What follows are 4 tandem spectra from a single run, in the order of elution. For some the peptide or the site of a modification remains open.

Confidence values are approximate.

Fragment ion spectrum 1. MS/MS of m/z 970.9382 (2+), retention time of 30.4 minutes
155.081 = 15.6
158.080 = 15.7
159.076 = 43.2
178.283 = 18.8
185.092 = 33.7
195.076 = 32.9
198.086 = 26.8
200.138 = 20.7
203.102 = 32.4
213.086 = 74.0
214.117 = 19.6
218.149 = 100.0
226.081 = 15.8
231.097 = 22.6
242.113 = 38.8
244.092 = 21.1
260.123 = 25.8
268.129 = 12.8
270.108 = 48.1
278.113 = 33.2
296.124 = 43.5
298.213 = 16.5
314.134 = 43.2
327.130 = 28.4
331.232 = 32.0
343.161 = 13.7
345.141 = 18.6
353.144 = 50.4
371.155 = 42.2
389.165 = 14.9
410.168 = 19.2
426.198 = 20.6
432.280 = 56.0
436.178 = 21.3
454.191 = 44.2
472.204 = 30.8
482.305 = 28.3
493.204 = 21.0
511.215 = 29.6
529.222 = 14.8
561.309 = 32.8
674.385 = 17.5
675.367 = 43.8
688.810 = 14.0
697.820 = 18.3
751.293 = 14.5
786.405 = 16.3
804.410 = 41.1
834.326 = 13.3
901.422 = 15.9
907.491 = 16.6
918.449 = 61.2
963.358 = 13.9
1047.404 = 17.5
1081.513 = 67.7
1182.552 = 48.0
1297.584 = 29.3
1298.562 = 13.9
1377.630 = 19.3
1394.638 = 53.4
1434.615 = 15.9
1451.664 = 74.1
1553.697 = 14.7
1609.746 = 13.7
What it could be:
* ETTGTGPN(deam)TYNENETIAK | firm
Neutral mass: 1939.862 Da; Residues whose order the peaks leave open: E1-T2, T3-G4, N13-E14, A17-K18
Peak labels: 155.081 (int(GP)), 159.076 (int(TG)), 200.138 (y2-H2O), 203.102 (a2), 213.086 (b2-H2O), 218.149 (y2), 226.081 (int(NE-H2O)), 231.097 (b2), 242.113 (int(TTG-H2O)), 244.092 (int(NE)), 260.123 (int(TTG)), 270.108 (int(GPN(deam))), 278.113 (int(YN)), 314.134 (b3-H2O), 327.130 (int(NET-H2O)), 331.232 (y3), 345.141 (int(NET)), 371.155 (b4-H2O), 389.165 (b4), 432.280 (y4), 472.204 (b5-H2O), 529.222 (b6-H2O), 675.367 (y6), 697.820 (y12(2+)), 804.410 (y7), 901.422 (y8-NH3), 918.449 (y8), 1081.513 (y9), 1182.552 (y10), 1297.584 (y11), 1394.638 (y12), 1451.664 (y13)

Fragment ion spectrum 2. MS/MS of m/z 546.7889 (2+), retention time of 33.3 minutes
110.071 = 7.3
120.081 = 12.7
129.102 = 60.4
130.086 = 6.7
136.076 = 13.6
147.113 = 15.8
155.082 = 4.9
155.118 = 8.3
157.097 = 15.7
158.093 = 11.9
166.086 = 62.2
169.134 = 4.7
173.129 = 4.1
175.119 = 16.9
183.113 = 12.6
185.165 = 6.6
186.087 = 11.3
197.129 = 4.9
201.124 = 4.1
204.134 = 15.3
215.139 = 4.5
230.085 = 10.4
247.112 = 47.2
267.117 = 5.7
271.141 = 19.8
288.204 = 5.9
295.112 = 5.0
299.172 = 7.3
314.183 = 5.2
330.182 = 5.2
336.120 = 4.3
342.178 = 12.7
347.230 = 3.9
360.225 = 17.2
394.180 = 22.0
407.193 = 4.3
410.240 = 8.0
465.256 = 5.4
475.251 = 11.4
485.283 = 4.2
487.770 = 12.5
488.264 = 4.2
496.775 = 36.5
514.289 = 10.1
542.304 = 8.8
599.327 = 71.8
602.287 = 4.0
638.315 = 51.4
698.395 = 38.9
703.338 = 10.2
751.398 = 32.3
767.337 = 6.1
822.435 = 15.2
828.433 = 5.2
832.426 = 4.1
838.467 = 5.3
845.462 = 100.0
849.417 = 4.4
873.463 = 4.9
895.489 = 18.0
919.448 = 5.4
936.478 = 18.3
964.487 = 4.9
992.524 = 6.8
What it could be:
* VM(ox)LLGDSGVGK via the M+1 peak | fair
Neutral mass: 1091.563 Da (M+1 peak)
Peak labels: 129.102 (y1-H2O), 130.086 (y1-NH3), 147.113 (y1), 183.113 (b2-CH4SO), 204.134 (y2), 247.112 (b2), 360.225 (y4)

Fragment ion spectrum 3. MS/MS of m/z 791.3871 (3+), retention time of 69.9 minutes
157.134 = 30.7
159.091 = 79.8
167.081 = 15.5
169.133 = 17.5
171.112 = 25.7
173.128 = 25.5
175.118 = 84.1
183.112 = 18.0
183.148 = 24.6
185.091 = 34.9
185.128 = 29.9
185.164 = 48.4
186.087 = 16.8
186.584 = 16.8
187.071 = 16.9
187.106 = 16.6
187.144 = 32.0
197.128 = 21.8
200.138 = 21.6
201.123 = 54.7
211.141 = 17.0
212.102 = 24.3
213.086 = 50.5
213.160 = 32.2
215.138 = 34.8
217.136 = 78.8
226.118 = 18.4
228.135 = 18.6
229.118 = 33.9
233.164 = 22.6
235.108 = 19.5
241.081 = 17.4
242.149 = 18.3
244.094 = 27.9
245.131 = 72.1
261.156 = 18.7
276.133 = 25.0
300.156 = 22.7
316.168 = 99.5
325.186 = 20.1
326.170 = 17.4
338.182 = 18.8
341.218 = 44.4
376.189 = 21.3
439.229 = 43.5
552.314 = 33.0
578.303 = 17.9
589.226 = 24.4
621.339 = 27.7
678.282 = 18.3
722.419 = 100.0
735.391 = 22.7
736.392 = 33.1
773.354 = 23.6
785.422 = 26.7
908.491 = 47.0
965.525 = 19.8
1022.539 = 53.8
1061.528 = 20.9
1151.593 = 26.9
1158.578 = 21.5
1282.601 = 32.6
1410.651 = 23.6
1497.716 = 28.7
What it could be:
* MIAIPDFSSGAMENWGLITYR | firm
Neutral mass: 2371.139 Da; Residues whose order the peaks leave open: M1-I2, I4-S8, S9-M12, G16-L17
Peak labels: 159.091 (imm. W), 175.118 (y1), 217.136 (a2), 245.131 (b2), 316.168 (b3), 326.170 (int(IPD)), 338.182 (y2), 439.229 (y3), 552.314 (y4), 722.419 (y6), 908.491 (y7), 1022.539 (y8), 1151.593 (y9), 1497.716 (y13)

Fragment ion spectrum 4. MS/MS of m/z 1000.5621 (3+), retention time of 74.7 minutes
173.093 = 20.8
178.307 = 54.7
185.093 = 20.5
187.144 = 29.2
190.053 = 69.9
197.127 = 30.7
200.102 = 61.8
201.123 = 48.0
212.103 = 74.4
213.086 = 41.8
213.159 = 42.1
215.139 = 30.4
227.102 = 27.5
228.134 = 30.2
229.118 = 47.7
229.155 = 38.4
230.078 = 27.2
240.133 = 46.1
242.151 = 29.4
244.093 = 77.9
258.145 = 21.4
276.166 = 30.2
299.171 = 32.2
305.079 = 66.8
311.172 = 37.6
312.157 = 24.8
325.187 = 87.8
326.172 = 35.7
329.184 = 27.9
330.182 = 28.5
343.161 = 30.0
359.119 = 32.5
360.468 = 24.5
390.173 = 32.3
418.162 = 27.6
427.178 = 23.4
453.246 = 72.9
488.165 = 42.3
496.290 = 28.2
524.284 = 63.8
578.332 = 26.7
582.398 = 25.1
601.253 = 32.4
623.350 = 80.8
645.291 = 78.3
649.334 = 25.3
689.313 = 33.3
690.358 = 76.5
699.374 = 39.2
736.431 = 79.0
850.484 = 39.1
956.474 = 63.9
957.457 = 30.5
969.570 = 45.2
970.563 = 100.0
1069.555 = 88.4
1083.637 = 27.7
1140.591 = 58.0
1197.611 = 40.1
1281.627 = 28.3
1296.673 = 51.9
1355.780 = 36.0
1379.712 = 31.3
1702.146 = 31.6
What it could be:
* NDEELNKLLAGVTIAQGGVLPNIQAVLLP | good
Neutral mass: 2998.664 Da; Residues whose order the peaks leave open: N1-D2, N6-L8, I14-L27, L28-P29
Peak labels: 228.134 (int(AGV)), 229.155 (y2), 230.078 (b2), 240.133 (int(GVT-H2O)), 242.151 (int(LAG)), 258.145 (int(GVT)), 299.171 (int(QAV)), 325.187 (int(LPN)), 329.184 (int(AGVT)), 359.119 (b3), 453.246 (int(PNIQ)), 488.165 (b4), 524.284 (int(PNIQA)), 601.253 (b5), 623.350 (int(PNIQAV)), 690.358 (b13-H2O(2+)), 699.374 (b13(2+)), 956.474 (b8), 1069.555 (b9), 1140.591 (b10), 1197.611 (b11), 1296.673 (b12), 1379.712 (b13-H2O)

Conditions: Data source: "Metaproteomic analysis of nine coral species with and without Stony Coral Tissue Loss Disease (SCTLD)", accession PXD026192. Metaproteomic survey of the coral holobiont in nine reef-building coral species sampled as apparently healthy colonies or colonies with Stony Coral Tissue Loss Disease (SCTLD), to find molecular traits of disease progression shared across species. The runs here cover six species. Recorded for this sample: organism: Meandrina meandrites; material: coral nubbin (tissue with skeleton). The sample was digested using trypsin. MS instrument: Orbitrap Fusion Lumos.